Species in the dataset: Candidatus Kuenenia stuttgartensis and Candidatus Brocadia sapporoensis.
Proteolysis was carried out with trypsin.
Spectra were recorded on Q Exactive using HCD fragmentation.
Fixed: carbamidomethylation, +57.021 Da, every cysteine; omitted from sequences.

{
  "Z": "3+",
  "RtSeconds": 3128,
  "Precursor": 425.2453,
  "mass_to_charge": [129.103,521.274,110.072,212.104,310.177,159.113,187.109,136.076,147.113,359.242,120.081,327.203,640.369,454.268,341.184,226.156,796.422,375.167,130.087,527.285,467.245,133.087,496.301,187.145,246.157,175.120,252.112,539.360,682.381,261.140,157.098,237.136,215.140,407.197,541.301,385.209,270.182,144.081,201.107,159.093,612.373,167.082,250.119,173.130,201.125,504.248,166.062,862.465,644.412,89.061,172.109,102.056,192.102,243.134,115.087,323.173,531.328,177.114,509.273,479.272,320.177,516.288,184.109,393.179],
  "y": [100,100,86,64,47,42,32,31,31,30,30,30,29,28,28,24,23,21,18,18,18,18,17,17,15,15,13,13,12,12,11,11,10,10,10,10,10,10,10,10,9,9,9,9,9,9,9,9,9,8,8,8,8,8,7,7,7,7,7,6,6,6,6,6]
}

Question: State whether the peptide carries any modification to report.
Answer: Negative.

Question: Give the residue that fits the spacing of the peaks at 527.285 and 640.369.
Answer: Difference 113.084, in line with leucine or isoleucine (L/I) (residue mass 113.084).

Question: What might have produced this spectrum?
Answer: VSPKDIIPNYK (prob. 0.99)

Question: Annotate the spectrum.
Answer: 147.113 -> y1, 310.177 -> y2, 521.274 -> y4, 261.140 -> y4^2, 862.465 -> y7, 187.109 -> b2, 527.285 -> b5, 640.369 -> b6, 129.103 -> y1-18, 130.087 -> y1-17, 407.197 -> y3-17, 504.248 -> y4-17, 509.273 -> b5-18, 159.113 -> a2, 612.373 -> a6, 341.184 -> PKD internal, 375.167 -> PNY internal, 454.268 -> PKDI internal, 136.076 -> Y immonium

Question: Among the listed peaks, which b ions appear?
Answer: b2, b5 and b6.

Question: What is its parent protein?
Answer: Nitrite oxidoreductase subunit A (narG, Q1PZD8, Kuenenia stuttgartiensis), residues 395 to 405.

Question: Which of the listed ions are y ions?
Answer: y1, y2, y4 and y7.